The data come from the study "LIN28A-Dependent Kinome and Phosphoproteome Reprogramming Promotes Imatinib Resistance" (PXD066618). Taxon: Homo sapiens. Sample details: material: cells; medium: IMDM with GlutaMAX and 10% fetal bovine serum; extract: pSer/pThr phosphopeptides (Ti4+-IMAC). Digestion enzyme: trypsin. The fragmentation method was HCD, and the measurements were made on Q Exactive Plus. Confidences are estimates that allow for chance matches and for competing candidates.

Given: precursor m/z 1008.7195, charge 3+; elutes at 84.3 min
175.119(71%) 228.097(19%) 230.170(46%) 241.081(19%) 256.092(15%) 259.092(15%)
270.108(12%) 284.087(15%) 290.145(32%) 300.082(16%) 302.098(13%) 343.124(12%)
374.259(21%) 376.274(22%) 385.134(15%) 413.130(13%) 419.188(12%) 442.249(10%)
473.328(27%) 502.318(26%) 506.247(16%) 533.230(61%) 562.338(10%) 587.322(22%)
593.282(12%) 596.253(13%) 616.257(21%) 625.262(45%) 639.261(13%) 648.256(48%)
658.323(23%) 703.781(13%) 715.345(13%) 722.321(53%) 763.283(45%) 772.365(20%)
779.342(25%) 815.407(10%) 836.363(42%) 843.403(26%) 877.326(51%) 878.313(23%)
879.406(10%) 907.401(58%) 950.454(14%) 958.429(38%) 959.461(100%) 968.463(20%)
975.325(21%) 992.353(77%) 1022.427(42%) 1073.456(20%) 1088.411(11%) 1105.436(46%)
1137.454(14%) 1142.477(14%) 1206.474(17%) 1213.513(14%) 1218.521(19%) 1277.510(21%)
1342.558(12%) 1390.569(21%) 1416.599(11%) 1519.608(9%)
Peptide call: (+229.16)-M(+15.99)ESEGGADDS(+79.97)AEEGDLLDDDDNEDR
P(correct): 90%
Runners-up: n/a
Chemical formula: C110[13C]4H176N30[15N]O61PS
Share of listed intensity explained: 51%
Cleavages seen: 15 of 24
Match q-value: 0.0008
Source protein: Heterogeneous nuclear ribonucleoproteins C1/C2 (HNRNPC, P07910)
Position in protein: 251-275
Neutral mass: 3023.137 Da
Order not fixed by the main ion series: M1-E2, S10-D18
Annotation:
175.119: y(1)+
230.170: cleaved tag
290.145: y(2)+
302.098: internal-ADD
419.188: y(3)+
442.249: b(2)-CH4SO+
506.247: b(2)+
533.230: y(4)+
593.282: b(3)+
648.256: y(5)+
658.323: b(4)-CH4SO+
715.345: b(5)-CH4SO+
722.321: b(4)+
763.283: y(6)+
772.365: b(6)-CH4SO+
779.342: b(5)+
836.363: b(6)+
843.403: b(7)-CH4SO+
878.313: y(7)+
879.406: a(7)+
907.401: b(7)+
958.429: b(8)-CH4SO+
975.325: y(8)-H2O+
1022.427: b(8)+
1073.456: b(9)-CH4SO+
1088.411: y(9)-H2O+
1137.454: b(9)+
1206.474: b(10)-H3PO4+
1277.510: b(11)-H3PO4+